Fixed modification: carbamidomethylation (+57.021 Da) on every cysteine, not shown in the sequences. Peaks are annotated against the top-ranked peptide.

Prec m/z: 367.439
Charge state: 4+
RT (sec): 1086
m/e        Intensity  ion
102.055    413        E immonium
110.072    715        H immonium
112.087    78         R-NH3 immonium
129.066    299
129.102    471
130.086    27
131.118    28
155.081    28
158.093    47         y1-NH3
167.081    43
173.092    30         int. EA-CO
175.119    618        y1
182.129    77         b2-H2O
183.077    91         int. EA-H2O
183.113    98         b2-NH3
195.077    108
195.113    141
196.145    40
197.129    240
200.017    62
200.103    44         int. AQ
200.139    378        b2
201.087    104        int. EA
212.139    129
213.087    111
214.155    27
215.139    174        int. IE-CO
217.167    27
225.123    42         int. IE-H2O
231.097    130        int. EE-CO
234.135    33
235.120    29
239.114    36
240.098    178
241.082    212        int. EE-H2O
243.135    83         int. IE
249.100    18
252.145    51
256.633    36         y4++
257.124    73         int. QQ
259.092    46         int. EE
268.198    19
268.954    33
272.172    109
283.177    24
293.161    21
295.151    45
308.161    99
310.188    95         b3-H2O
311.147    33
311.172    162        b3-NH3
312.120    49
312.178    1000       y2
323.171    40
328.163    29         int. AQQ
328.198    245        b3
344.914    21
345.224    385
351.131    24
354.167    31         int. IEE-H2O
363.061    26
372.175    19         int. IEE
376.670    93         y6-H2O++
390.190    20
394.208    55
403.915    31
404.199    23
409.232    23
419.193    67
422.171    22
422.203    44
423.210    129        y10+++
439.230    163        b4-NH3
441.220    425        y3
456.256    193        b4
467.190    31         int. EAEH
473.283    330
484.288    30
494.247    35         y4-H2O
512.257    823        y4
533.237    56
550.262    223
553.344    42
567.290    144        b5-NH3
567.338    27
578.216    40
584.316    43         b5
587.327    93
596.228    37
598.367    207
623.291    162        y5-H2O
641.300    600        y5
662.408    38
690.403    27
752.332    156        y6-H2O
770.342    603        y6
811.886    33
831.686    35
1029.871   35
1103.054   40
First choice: KAQQQIEEAEHR
P(correct): 99%
Modifications: none; Chemical formula: C60H99N21O22; Calculated monoisotopic mass: 1465.7274 Da; Order not shown by the fragments: K1-A2

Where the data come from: The sample under study is from Schistosoma mansoni. Recorded for this sample: material: esophageal fragment; time: adult, 45 days after mouse infection. Digestion: trypsin.